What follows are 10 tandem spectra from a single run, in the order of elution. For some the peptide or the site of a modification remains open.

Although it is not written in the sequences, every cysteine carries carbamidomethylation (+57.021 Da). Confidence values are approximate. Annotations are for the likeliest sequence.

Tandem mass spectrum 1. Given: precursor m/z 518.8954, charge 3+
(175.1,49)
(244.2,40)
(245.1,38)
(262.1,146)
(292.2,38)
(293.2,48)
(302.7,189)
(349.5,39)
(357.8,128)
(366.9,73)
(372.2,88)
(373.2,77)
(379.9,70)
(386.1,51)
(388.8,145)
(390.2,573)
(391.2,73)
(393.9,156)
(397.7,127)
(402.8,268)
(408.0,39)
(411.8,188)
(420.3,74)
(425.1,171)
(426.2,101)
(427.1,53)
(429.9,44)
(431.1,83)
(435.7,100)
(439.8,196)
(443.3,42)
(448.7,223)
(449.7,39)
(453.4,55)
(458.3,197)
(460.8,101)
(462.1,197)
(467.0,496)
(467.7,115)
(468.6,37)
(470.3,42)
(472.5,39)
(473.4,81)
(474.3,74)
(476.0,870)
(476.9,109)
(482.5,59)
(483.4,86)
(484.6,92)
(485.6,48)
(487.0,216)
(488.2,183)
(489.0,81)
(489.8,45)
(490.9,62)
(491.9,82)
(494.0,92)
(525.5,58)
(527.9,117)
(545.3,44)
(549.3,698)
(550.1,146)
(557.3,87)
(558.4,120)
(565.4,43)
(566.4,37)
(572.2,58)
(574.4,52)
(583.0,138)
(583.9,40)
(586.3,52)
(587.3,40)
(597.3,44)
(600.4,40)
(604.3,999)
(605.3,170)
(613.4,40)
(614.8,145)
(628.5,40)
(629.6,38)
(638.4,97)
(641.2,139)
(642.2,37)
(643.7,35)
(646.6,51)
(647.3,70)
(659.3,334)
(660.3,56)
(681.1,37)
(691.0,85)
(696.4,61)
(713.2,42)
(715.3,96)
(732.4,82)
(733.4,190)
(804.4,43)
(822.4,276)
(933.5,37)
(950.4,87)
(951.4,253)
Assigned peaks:
y1: 175.1
y2: 262.1
y3: 390.2
y5: 604.3
y5++: 302.7
y6: 733.4
y7++: 448.7
b3: 386.1
b5: 572.2
b6: 659.3
b7: 822.4
b7++: 411.8
b8: 951.4
b8++: 476.0
b11++: 647.3
b12++: 691.0
y2-H2O: 244.2
y3-H2O: 372.2
y5-H2O: 586.3
b7-H2O++: 402.8
b11-H2O++: 638.4
y3 M+1: 391.2
y5 M+1: 605.3
b6 M+1: 660.3
Assignment: NRDEGSYQ(deam)VDQSR 98%
Monoisotopic mass: 1553.6706 Da
Precursor mass error: -4.0 ppm
Measured neutral mass: 1553.664 Da

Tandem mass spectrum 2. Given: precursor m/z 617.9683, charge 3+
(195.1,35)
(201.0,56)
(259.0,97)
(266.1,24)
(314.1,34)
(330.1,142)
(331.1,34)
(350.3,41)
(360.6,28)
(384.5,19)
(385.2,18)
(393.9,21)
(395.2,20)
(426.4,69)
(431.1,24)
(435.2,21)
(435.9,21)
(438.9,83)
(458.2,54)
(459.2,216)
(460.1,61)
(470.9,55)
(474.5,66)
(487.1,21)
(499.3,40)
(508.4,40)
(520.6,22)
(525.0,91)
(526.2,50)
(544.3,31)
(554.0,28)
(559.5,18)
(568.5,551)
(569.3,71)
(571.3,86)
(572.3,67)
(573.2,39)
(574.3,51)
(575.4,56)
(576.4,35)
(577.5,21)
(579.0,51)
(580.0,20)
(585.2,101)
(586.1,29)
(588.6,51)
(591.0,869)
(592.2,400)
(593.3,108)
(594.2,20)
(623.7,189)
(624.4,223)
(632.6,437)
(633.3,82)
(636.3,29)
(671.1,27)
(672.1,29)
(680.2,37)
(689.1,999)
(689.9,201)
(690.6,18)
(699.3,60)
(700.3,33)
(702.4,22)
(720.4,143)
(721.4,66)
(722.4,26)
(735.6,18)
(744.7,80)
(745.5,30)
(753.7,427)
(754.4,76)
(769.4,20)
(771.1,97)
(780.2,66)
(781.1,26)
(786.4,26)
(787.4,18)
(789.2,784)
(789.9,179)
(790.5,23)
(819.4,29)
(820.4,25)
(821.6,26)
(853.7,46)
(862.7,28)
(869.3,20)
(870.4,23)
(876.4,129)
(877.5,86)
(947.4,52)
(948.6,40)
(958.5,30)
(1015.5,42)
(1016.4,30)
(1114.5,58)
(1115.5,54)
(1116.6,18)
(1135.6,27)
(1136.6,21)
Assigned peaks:
y6: 720.4
y7: 819.4
y8: 876.4
y8++: 438.9
y9: 947.4
y10++: 525.0
y11: 1135.6
y11++: 568.5
y12++: 632.6
y13++: 689.1
y14++: 753.7
y15++: 789.2
y5-H2O: 574.3
b2-NH3: 259.0
b3-NH3: 330.1
b4-NH3: 459.2
b5-H2O: 571.3
b6-H2O: 699.3
y12-H2O++ or y12-NH3++: 623.7
b4-NH3 M+1: 460.1
y6 M+1: 721.4
y8 M+1: 877.5
y9 M+1: 948.6
y11 M+1: 1136.6
Assignment: QM(ox)AEIQSTAGVKPSCSK(me) 35%
Measured neutral mass: 1850.883 Da

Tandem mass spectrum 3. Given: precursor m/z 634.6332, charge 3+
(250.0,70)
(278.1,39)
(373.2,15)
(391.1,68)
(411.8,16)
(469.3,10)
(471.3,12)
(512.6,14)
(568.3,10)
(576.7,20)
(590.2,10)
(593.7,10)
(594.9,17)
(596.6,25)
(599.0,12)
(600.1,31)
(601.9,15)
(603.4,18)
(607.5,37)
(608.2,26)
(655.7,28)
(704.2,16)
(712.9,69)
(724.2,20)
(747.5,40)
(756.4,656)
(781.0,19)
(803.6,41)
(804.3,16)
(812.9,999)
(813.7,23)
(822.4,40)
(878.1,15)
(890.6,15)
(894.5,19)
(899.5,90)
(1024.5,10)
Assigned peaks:
y7: 822.4
y10++: 576.7
y12++: 655.7
y13++: 712.9
y14++: 756.4
y15++: 812.9
y16+++: 596.6
b2: 278.1
b3: 391.1
a2: 250.0
Assignment: NYISNSAQSN(deam)GTLM(ox)KEK 98%
Monoisotopic mass: 1900.8837 Da
Precursor mass error: -3.1 ppm
Measured neutral mass: 1900.878 Da

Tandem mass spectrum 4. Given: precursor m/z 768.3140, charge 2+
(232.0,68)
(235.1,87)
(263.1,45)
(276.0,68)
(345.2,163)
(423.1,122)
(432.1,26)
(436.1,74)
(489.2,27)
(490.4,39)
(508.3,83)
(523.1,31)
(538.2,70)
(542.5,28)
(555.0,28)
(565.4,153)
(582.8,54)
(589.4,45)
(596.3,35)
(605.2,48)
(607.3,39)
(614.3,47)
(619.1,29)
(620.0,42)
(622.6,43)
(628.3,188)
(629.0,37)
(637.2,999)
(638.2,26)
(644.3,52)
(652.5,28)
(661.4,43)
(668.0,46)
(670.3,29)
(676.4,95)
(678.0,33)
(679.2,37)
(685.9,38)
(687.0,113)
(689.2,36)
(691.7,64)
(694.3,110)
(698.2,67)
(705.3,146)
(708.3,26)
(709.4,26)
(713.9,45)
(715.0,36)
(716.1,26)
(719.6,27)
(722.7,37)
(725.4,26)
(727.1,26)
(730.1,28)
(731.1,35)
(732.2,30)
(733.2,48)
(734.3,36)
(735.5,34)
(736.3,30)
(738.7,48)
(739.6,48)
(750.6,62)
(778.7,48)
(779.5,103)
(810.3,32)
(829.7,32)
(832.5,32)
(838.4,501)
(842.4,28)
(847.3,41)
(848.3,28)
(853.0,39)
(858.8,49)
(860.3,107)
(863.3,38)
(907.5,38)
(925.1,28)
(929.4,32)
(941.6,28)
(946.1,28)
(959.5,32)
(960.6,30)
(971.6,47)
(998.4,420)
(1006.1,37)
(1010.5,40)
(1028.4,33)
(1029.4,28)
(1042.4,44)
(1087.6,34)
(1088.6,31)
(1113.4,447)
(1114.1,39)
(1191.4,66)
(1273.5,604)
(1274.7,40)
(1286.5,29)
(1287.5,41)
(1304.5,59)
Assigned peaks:
y2: 232.0
y3: 345.2
y4: 508.3
y5: 565.4
y6: 694.3
y8: 838.4
y9: 998.4
y10: 1113.4
y11: 1273.5
y11++: 637.2
y12++: 687.0
b2: 263.1
b3: 423.1
b4: 538.2
b5: 698.2
b9: 1028.4
b10: 1191.4
b11: 1304.5
y6-H2O: 676.4
y11-H2O++: 628.3
b11-H2O: 1286.5
a2: 235.1
Assignment: YVCDCSGT(fo)GYLGR 90%
Monoisotopic mass: 1534.6181 Da
Precursor mass error: -3.0 ppm
Measured neutral mass: 1534.613 Da

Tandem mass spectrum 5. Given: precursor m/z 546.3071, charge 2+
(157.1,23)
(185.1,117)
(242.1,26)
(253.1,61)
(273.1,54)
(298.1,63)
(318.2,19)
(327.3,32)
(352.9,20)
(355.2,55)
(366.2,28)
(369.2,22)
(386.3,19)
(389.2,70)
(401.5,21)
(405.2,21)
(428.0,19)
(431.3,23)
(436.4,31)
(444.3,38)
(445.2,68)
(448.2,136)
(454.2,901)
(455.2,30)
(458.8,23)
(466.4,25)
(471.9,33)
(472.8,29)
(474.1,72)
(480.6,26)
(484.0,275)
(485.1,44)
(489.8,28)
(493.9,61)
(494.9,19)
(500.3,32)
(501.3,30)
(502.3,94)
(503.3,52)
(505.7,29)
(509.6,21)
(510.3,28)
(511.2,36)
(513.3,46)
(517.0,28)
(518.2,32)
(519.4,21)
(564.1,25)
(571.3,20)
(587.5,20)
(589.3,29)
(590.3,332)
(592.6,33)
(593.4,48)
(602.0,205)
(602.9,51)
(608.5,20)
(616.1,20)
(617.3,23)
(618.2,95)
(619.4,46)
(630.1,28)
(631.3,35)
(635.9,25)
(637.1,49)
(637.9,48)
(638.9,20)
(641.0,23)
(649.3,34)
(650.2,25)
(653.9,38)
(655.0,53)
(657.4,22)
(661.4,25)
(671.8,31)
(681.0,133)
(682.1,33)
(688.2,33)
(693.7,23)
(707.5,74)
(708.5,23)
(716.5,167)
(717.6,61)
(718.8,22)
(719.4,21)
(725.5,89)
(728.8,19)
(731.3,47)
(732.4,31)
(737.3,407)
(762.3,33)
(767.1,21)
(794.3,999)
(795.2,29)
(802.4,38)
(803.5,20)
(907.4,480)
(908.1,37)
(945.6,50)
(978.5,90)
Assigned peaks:
y5: 590.3
y6: 737.3
y7: 794.3
y8: 907.4
y8++: 454.2
y9: 978.5
b2: 185.1
b3: 298.1
b4: 355.2
b5: 502.3
b6: 589.3
b6-H2O: 571.3
a2: 157.1
a4: 327.3
y7 M+1: 795.2
Assignment: LAIGFST(fo)VQK 85%
Monoisotopic mass: 1090.6023 Da
Precursor mass error: -2.4 ppm
Measured neutral mass: 1090.600 Da

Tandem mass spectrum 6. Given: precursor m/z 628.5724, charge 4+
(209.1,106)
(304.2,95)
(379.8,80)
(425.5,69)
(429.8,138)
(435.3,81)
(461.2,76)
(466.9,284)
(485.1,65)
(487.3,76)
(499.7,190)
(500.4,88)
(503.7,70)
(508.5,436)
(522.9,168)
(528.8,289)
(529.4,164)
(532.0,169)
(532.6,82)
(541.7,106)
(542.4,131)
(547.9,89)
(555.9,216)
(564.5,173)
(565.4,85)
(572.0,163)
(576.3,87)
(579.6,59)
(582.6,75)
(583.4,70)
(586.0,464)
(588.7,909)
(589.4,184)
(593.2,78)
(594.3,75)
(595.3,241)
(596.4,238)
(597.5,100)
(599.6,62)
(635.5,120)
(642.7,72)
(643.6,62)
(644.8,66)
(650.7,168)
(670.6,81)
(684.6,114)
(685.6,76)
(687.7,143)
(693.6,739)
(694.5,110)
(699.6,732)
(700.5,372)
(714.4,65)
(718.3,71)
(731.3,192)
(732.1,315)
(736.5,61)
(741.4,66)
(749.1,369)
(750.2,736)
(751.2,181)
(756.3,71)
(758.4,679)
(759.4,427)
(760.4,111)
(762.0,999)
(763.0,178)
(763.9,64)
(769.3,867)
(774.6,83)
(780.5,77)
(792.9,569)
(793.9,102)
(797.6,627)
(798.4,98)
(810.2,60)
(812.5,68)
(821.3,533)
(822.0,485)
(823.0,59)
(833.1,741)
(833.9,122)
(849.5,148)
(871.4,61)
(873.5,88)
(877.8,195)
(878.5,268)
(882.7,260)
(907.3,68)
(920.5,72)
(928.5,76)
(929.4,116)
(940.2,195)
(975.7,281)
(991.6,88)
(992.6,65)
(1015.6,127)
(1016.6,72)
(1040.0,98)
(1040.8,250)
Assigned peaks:
y5: 595.3
y6: 758.4
y6++: 379.8
y7: 871.4
y8: 928.5
y9: 1015.6
y9++: 508.5
y12++: 650.7
y13++: 714.4
y20+++: 762.0
b12++: 635.5
b13++: 699.6
b14++: 749.1
b16++: 821.3
b17++: 877.8
b19++: 1040.8
y6-NH3: 741.4
b9-NH3: 920.5
y6 M+1: 759.4
y9 M+1: 1016.6
Assignment: IGGRDQGRPFQGQVSGLYYN(deam)GLK 90%
Monoisotopic mass: 2510.2666 Da
Precursor mass error: -2.4 ppm
Measured neutral mass: 2510.260 Da

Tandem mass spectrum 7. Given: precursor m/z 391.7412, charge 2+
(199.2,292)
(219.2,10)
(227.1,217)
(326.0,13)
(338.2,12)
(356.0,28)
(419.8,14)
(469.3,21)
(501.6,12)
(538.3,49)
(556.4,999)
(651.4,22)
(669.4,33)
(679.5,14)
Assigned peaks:
y2: 219.2
y3: 356.0
y4: 469.3
y5: 556.4
y6: 669.4
b2: 227.1
y3-H2O: 338.2
y5-H2O: 538.3
a2: 199.2
Assignment: LISLHSL 99%
Monoisotopic mass: 781.4698 Da
Precursor mass error: -2.5 ppm
Protein: Leucine-rich repeat transmembrane neuronal protein 1 (Lrrtm1, Q8K377)
Measured neutral mass: 781.468 Da

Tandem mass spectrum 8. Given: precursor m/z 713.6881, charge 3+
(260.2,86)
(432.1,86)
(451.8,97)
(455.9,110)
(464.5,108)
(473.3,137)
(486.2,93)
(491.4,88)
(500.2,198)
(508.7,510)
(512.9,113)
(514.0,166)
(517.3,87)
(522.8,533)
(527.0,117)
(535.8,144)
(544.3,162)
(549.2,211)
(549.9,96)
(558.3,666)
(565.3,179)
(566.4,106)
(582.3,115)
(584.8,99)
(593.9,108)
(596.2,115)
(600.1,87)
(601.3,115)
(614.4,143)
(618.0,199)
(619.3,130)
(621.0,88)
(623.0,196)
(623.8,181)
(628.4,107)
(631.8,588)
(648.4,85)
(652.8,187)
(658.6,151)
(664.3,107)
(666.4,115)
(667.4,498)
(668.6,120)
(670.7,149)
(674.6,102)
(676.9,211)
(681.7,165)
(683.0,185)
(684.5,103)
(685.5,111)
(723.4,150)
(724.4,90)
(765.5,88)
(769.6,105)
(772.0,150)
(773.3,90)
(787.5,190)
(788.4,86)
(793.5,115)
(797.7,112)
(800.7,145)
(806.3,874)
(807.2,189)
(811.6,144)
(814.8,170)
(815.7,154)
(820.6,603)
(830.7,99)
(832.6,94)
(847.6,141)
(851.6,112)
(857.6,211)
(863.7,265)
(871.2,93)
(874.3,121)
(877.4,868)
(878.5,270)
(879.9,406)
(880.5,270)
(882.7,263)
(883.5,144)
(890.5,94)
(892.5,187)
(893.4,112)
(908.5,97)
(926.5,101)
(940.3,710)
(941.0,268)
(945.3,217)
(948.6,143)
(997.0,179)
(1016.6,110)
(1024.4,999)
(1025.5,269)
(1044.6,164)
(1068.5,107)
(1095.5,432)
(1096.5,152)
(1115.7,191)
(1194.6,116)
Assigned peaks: no ion series assigned
Assignment: none found
Measured neutral mass: 2138.042 Da

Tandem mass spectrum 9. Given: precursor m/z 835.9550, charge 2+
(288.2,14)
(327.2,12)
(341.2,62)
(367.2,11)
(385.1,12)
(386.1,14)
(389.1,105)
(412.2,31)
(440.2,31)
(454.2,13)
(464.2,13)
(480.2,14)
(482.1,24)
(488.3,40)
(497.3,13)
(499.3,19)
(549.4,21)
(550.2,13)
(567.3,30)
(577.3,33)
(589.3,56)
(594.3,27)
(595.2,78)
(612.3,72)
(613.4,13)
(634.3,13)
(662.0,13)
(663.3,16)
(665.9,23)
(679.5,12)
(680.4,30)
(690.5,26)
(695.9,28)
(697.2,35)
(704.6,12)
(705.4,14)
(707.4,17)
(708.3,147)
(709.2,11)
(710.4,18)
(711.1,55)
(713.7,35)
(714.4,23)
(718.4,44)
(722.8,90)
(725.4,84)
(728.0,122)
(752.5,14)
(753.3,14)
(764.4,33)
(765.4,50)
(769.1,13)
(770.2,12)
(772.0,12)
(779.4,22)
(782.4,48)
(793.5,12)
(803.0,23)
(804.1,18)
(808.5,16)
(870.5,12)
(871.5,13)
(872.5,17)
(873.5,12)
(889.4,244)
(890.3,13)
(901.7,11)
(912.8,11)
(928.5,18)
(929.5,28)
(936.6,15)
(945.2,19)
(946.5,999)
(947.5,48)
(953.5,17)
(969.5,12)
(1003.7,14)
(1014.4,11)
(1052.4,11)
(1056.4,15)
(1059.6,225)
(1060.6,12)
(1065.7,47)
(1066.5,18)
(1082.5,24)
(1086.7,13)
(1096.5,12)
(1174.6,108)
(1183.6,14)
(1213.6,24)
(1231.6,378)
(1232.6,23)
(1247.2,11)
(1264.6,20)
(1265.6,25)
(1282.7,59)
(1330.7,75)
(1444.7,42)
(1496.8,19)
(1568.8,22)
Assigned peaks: no ion series assigned
Assignment: unassigned
Measured neutral mass: 1669.895 Da

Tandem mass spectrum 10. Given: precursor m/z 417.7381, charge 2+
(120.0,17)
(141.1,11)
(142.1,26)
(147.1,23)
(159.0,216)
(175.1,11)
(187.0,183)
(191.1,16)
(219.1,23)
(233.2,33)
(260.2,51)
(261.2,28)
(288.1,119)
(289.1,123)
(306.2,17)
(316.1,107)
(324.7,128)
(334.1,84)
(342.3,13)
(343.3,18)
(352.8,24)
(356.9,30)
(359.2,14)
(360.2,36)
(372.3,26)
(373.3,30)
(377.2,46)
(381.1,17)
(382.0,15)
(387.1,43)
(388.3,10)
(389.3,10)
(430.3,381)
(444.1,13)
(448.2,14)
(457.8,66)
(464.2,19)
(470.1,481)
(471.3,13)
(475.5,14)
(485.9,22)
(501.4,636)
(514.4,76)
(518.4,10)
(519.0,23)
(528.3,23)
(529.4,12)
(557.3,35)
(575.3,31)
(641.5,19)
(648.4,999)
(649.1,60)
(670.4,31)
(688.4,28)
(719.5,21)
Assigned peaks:
y1: 147.1
y2: 260.2
y3: 373.3
y4: 430.3
y5: 501.4
y6: 648.4
y6++: 324.7
y7: 719.5
y7++: 360.2
b2: 187.0
b3: 334.1
b6: 575.3
b7: 688.4
b3-H2O: 316.1
b4-H2O: 387.1
b6-H2O: 557.3
b7-H2O: 670.4
a2: 159.0
a4: 377.2
Assignment: N(deam)AFAGLLK 99%
Monoisotopic mass: 833.4647 Da
Precursor mass error: -3.7 ppm
Measured neutral mass: 833.462 Da

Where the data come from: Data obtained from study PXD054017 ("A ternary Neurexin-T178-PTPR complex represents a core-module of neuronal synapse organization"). The study covers Mus musculus and Rattus norvegicus. The digest was prepared with trypsin. The method of fragmentation was CID. The fragment scans are low resolution (about ±0.5 m/z).